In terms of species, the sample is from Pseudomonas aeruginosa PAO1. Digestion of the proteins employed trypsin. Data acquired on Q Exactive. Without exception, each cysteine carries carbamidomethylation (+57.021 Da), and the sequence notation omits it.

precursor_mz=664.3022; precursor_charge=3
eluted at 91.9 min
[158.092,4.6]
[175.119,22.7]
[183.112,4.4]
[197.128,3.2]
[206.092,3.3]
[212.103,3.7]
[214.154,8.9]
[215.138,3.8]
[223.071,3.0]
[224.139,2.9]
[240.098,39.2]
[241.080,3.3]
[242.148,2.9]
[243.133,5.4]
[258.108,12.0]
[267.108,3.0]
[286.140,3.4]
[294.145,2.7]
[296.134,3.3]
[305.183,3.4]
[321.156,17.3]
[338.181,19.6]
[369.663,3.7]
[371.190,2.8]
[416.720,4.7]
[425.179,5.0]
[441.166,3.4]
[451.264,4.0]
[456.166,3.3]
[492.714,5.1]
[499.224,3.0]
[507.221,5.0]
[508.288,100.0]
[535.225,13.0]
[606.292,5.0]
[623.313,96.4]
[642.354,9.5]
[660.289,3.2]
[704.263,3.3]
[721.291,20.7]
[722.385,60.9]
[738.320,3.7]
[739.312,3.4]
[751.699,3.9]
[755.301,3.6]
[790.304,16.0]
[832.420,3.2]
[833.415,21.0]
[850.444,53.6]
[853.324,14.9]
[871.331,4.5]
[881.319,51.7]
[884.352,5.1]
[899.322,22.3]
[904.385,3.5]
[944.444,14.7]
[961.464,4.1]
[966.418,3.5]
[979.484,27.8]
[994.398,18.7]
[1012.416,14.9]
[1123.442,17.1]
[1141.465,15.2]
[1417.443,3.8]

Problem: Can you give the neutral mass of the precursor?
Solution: 1989.885 Da, calculated as (m/z − 1.00728) × 3.

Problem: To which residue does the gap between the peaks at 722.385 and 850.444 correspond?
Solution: Between the peaks lies a gap of 128.059, matching glutamine (Q), for which the residue mass is 128.059.

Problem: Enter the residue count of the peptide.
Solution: Peptide length = 17 residues.

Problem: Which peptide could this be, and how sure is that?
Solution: EQGTHEGCIEQVDGLYR 99%

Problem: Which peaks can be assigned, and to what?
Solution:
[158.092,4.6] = y1-NH3
[175.119,22.7] = y1
[183.112,4.4] = none
[197.128,3.2] = none
[206.092,3.3] = none
[212.103,3.7] = none
[214.154,8.9] = none
[215.138,3.8] = IE-CO internal
[223.071,3.0] = none
[224.139,2.9] = none
[240.098,39.2] = b2-H2O
[241.080,3.3] = b2-NH3
[242.148,2.9] = none
[243.133,5.4] = IE internal
[258.108,12.0] = b2
[267.108,3.0] = HE internal
[286.140,3.4] = DGL internal
[294.145,2.7] = none
[296.134,3.3] = GTH internal
[305.183,3.4] = none
[321.156,17.3] = y2-NH3
[338.181,19.6] = y2
[369.663,3.7] = none
[371.190,2.8] = IEQ internal
[416.720,4.7] = y7-H2O++
[425.179,5.0] = GTHE internal
[441.166,3.4] = b8-H2O++
[451.264,4.0] = y3
[456.166,3.3] = none
[492.714,5.1] = none
[499.224,3.0] = none
[507.221,5.0] = none
[508.288,100.0] = y4
[535.225,13.0] = b5-H2O
[606.292,5.0] = y5-NH3
[623.313,96.4] = y5
[642.354,9.5] = none
[660.289,3.2] = none
[704.263,3.3] = none
[721.291,20.7] = b7-H2O
[722.385,60.9] = y6
[738.320,3.7] = none
[739.312,3.4] = b7
[751.699,3.9] = none
[755.301,3.6] = none
[790.304,16.0] = none
[832.420,3.2] = y7-H2O
[833.415,21.0] = y7-NH3
[850.444,53.6] = y7
[853.324,14.9] = none
[871.331,4.5] = a8
[881.319,51.7] = b8-H2O
[884.352,5.1] = none
[899.322,22.3] = b8
[904.385,3.5] = none
[944.444,14.7] = none
[961.464,4.1] = y8-H2O
[966.418,3.5] = none
[979.484,27.8] = y8
[994.398,18.7] = b9-H2O
[1012.416,14.9] = b9
[1123.442,17.1] = b10-H2O
[1141.465,15.2] = b10
[1417.443,3.8] = none

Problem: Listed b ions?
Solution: b2, b7, b8, b9 and b10.

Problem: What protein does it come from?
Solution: Enoyl-[acyl-carrier-protein] reductase [NADH] (fabV, Q9HZP8), residues 297 to 313.

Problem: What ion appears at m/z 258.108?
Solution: The peak at m/z 258.108 is assigned to b2, which represents the first 2 residues (EQ), charge 1+.

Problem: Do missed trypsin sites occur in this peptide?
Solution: No.